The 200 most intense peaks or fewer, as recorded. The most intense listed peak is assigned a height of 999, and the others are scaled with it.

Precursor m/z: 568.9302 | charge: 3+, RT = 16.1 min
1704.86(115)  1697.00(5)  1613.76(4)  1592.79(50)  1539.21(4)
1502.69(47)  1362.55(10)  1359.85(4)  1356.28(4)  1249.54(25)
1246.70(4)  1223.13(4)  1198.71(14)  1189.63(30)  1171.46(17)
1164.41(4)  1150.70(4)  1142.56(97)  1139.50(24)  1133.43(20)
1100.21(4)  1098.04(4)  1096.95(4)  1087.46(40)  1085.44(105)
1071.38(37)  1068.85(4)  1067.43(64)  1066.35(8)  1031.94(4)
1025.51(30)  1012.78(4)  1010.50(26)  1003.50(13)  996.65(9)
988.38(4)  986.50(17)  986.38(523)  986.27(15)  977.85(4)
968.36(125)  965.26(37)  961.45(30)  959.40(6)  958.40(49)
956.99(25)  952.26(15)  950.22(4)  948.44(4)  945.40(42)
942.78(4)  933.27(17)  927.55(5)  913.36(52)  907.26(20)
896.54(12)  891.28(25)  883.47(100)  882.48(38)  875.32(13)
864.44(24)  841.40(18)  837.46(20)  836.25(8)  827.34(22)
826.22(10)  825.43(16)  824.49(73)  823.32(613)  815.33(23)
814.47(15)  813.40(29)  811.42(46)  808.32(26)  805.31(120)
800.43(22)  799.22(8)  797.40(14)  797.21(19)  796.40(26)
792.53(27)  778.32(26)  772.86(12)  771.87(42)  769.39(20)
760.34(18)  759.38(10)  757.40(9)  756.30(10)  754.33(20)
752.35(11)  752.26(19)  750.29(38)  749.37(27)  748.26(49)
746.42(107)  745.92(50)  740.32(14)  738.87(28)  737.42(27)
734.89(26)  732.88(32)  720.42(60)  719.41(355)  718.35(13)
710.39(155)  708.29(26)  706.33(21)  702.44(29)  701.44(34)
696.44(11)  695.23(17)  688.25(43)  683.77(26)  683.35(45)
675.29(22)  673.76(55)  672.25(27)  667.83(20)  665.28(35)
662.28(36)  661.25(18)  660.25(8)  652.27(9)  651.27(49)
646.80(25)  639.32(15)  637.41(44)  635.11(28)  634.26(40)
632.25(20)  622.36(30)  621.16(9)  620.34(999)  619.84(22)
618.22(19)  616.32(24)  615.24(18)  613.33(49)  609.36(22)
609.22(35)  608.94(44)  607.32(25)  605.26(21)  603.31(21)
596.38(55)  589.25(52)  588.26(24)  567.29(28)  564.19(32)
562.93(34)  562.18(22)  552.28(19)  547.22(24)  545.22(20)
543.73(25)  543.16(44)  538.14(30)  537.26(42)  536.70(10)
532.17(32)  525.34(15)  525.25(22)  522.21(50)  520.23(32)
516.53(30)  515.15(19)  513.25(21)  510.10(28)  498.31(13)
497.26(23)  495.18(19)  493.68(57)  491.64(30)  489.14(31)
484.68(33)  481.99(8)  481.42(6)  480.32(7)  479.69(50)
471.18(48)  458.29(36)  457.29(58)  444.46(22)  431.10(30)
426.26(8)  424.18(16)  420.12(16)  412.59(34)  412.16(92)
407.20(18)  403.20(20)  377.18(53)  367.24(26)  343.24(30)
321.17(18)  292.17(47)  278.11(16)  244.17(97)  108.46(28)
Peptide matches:
- YKDEDGDYVYNVPK (99%)
Monoisotopic mass: 1703.7679 Da; Error: +0.5 ppm; Intensity explained: 45%; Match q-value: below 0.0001; Observed mass: 1703.769 Da; Residues whose order the peaks leave open: Y1-K2, E4-D5, P13-K14
Peak annotations: y2 (244.17); internal YN (278.11); b2 (292.17); internal VYN (377.18); b3 (407.20); b7^2 (412.16); y4 (457.29); y4 13C (458.29); b8-H2O^2 (484.68); b8^2 (493.68); precursor-H2O^3 (562.93); y5-NH3 (603.31); y5 (620.34); b5 (651.27); b5 13C (652.27); b6 (708.29); y6 (719.41); y6 13C (720.42); b7-H2O (805.31); b7 (823.32); y7 (882.48); b8-H2O (968.36); b8 (986.38); b9-H2O (1067.43); b9 (1085.44); b11 (1362.55)
Probably co-isolated: SKPIGIVEATPDTHIK (3+), giving y4 (498.31); b6 (596.38); y5 (613.33); y6 (710.39); b8 (824.49)

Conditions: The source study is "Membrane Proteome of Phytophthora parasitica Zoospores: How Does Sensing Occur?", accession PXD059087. The sample was taken from Phytophthora nicotianae. The proteins had been digested by trypsin. Tandem mass spectra were obtained on timsTOF Pro.